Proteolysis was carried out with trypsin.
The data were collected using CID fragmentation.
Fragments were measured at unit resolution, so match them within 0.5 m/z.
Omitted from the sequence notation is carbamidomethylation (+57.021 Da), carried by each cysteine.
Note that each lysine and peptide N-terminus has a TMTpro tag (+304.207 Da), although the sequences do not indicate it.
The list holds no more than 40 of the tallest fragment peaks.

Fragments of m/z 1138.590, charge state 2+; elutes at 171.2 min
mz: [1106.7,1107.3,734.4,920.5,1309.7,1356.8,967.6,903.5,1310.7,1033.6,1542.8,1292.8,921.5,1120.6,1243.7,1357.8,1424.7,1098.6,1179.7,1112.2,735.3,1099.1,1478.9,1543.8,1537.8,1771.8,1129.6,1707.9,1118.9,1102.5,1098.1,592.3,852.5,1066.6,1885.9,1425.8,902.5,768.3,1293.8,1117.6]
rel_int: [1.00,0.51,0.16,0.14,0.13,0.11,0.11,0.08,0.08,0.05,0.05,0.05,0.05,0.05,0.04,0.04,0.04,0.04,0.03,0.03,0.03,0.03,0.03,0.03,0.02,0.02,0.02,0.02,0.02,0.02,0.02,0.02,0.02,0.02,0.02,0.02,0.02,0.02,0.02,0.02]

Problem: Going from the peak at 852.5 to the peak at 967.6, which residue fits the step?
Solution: The gap is 115.1, which matches aspartate (D), residue mass 115.0.

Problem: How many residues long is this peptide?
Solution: 15 residues in total.

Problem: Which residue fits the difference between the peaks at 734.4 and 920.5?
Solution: For a gap of 186.1, the match is tryptophan (W), with residue mass 186.1.

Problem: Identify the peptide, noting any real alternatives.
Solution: SISM(ox)IDYLIWPWFER
Confidence: almost certain
Other contenders: none

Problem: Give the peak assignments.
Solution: y5 at 734.4, y6 +W at 920.5, y7 +I at 1033.6, y9 +YL at 1309.7, y10 +D at 1424.7, y11 +I at 1537.8, y13 +SM(ox) at 1771.8, b3 +SIS at 592.3, b5 +M(ox)I at 852.5, b6 +D at 967.6, b8 +YL at 1243.7, b9 +I at 1356.8, b10 +W at 1542.8, y6-H2O at 902.5, y6-NH3 at 903.5, y9-NH3 at 1292.8, a7 at 1102.5, y5 M+1 at 735.3, y6 M+1 at 921.5, y9-NH3 M+1 at 1293.8, y9 M+1 at 1310.7, b9 M+1 at 1357.8, y10 M+1 at 1425.8, b10 M+1 at 1543.8